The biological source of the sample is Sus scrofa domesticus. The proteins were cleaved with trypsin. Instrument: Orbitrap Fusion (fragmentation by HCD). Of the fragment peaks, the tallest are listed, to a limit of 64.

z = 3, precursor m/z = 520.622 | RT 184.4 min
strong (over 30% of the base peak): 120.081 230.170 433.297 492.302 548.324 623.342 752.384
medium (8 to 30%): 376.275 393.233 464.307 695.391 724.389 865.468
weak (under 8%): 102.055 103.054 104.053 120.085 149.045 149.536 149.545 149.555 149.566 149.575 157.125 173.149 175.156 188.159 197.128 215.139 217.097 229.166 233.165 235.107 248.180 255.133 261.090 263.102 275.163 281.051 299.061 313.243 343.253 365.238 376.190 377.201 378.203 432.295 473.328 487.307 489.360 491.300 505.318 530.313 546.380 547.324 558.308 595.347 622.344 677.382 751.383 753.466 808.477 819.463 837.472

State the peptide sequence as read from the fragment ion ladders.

Converting the precursor at m/z 520.622 (3+) to neutral mass gives 1558.844 Da.

y ladder, read from the C-terminal end, beginning with water plus a proton (19.018):
y1 376.275: +357.257 = K(+229.16)
y2 433.297: +57.022 = G
y3 548.324: +115.027 = D
y4 695.391: +147.067 = F
y5 808.477: +113.086 = L/I
Taking the last y ion from MH+ leaves 751.37 = an unread stretch

b ladder as read from the N-terminus, with a proton (1.007) as the base:
b1 393.233: +392.226 = Y with the terminal +229.16
b2 492.302: +99.069 = V
b3 623.342: +131.040 = M
b4 752.384: +129.042 = E
b5 865.468: +113.084 = L/I

The matching peptide is (tmt)-YVMELFDGK(tmt); 1558.847 Da is its calculated mass. Telling L from I takes more than these masses.

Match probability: 0.99
What each peak is:
ion	m/z
b4	752.38
immonium F	120.08
y2	433.30
y3	548.32
b2	492.30
b3	623.34
intact tag	230.17
b1	393.23
a4	724.39
y1	376.28
y4	695.39
b5	865.47
a2	464.31
a1	365.24
y3-H2O	530.31
immonium E	102.06
int FD-CO	235.11
a3	595.35
int FD	263.10
y4-H2O	677.38
a5	837.47
immonium M	104.05
y5	808.48
int ME	261.09